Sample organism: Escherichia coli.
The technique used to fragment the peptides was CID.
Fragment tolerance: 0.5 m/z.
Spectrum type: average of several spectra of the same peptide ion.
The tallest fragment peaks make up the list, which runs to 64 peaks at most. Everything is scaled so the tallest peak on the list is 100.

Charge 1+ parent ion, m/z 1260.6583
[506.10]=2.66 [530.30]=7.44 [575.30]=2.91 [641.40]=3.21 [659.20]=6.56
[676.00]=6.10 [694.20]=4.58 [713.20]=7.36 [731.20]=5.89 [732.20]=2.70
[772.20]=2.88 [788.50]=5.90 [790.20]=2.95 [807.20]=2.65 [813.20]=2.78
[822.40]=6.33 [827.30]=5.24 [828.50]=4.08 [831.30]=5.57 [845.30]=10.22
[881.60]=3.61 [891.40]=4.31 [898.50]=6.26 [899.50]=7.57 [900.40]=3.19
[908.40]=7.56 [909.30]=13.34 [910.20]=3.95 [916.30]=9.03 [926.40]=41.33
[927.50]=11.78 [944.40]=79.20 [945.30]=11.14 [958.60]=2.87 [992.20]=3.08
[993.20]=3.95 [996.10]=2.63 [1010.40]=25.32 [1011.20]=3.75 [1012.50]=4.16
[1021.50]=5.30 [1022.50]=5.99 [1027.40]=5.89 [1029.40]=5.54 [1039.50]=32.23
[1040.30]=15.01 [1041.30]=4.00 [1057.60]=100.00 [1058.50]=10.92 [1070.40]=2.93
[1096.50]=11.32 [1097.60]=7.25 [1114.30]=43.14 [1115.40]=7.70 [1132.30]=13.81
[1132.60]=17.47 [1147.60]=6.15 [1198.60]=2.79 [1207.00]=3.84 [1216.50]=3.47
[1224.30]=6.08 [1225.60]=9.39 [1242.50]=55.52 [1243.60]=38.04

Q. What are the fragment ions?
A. 909.30 = y8+; 1010.40 = y9+; 845.30 = b7+; 944.40 = b8+; 1057.60 = b9+; 1114.30 = b10+; 827.30 = b7-H2O+; 926.40 = b8-H2O+; 1039.50 = b9-H2O+; 1096.50 = b10-H2O+; 916.30 = a8+; 1242.50 = parent-H2O+; 910.20 = y8+ iso1; 927.50 = b8-H2O+ iso1; 945.30 = b8+ iso1; 1040.30 = b9-H2O+ iso1; 1058.50 = b9+ iso1; 1097.60 = b10-H2O+ iso1; 1115.40 = b10+ iso1

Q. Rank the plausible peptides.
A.
1) IHTSYENVLGK	0.99

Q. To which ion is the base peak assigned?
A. You are looking at b9+ at m/z 1057.60, which corresponds to the first 9 residues (IHTSYENVL), charge 1+.